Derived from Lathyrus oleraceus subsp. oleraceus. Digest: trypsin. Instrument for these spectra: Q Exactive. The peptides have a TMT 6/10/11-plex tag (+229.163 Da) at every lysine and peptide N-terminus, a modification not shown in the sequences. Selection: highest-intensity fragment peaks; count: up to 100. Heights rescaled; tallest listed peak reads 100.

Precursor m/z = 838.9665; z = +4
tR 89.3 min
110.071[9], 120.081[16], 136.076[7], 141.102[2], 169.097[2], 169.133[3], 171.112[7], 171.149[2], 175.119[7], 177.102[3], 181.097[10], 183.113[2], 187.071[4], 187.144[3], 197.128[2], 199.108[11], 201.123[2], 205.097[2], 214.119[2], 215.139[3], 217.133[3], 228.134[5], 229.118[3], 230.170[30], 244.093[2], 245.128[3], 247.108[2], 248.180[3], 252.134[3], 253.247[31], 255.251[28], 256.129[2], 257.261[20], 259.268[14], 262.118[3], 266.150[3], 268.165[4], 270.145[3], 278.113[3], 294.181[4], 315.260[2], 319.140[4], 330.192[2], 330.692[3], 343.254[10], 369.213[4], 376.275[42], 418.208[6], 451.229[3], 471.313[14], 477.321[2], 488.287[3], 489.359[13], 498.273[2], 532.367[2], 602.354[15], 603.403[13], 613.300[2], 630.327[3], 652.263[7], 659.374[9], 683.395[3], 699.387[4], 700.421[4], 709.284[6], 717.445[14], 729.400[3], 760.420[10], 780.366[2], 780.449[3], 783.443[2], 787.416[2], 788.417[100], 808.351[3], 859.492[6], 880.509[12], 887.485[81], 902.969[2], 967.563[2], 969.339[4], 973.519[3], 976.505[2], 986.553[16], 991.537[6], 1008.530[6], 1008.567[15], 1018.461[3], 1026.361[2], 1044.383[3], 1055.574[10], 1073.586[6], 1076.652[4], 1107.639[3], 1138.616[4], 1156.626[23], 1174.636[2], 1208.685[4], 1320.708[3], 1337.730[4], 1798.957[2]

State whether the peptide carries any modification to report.
None.

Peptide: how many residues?
26 residues in total.

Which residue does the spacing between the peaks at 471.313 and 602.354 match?
The gap comes to 131.041. The residue that fits is methionine (M), residue mass 131.040.

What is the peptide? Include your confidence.
1. LQMGEVVSTIPTIGFNVETVQYNNIK | almost certain

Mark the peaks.
immonium F = 120.081, immonium Y = 136.076, int. IG = 171.112, int. GF-CO = 177.102, int. PT-H2O = 181.097, int. TV-H2O = 183.113, int. GE = 187.071, int. TI-CO = 187.144, int. TI-H2O = 197.128, int. PT = 199.108, int. TV = 201.123, int. GF = 205.097, int. NV = 214.119, int. TI = 215.139, int. VQ = 228.134, int. EV = 229.118, cleaved tag = 230.170, int. FN = 262.118, int. YN = 278.113, a1 = 315.260, int. GFN = 319.140, b1 = 343.254, int. PTIG = 369.213, y1 = 376.275, int. GFNV = 418.208, b2 = 471.313, y2 = 489.359, b3 = 602.354, y3 = 603.403, int. PTIGFN = 630.327, b4 = 659.374, y4-NH3 = 700.421, y4 = 717.445, a5 = 760.420, b5 = 788.417, a6 = 859.492, y5 = 880.509, b6 = 887.485, b7 = 986.553, y6-NH3 = 991.537, y6 = 1008.567, b8-H2O = 1055.574, b8 = 1073.586, y7 = 1107.639, b9-H2O = 1156.626, b9 = 1174.636, y8 = 1208.685, y9-NH3 = 1320.708, y9 = 1337.730

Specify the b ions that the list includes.
b1, b2, b3, b4, b5, b6, b7, b8 and b9.